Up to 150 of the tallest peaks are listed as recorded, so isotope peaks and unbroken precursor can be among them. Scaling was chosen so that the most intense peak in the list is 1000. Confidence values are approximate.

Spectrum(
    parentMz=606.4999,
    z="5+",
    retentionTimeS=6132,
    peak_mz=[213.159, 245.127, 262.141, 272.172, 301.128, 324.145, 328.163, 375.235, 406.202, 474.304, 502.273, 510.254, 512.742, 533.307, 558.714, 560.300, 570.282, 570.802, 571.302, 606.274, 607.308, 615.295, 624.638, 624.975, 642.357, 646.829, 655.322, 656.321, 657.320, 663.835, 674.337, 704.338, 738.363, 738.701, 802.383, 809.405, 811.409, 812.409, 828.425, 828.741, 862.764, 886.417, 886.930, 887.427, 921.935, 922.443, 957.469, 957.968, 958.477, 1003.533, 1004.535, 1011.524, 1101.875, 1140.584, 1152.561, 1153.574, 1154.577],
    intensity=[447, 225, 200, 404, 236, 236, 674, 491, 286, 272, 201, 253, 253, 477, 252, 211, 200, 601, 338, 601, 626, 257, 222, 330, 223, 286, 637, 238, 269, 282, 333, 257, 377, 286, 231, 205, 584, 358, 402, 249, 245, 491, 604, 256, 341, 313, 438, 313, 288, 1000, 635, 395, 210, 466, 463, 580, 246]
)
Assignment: EAFPTGVYHLAAGGETTWHGYATHVLSR
Chance of being right: 90%
Chemical formula: C138H198N38O40; Monoisotopic mass: 3027.4628 Da; Precursor mass error: +0.1 ppm; Matched intensity: 39%; Cleavages seen: 11 of 27; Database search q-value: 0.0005; Taxon: Cupriavidus metallidurans; Observed mass: 3027.463 Da; Residues whose order the peaks leave open: E1-T5, V7-L10, G13-E15, G20-H24, L26-R28
Labelled peaks: 375.235 -> y3, 474.304 -> y4, 1003.533 -> y9, 502.273 -> y9++, 1140.584 -> y10, 570.802 -> y10++, 663.835 -> y11++, 510.254 -> y13+++, 886.417 -> y16++, 921.935 -> y17++, 957.469 -> y18++, 809.405 -> y22+++, 828.425 -> y23+++, 245.127 -> y2-NH3, 655.322 -> y11-NH3++, 571.302 -> y10++ isotope, 922.443 -> y17++ isotope, 957.968 -> y18++ isotope, 958.477 -> y18++ 2nd isotope, 1004.535 -> y9 isotope

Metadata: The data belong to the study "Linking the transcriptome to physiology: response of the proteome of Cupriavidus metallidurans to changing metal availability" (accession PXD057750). Taxonomy: Cupriavidus metallidurans CH34. Conditions of this sample: medium: Tris-buffered mineral salt medium with sodium gluconate. Digestion: trypsin. Which instrument and fragmentation? Orbitrap Exploris 480 and HCD.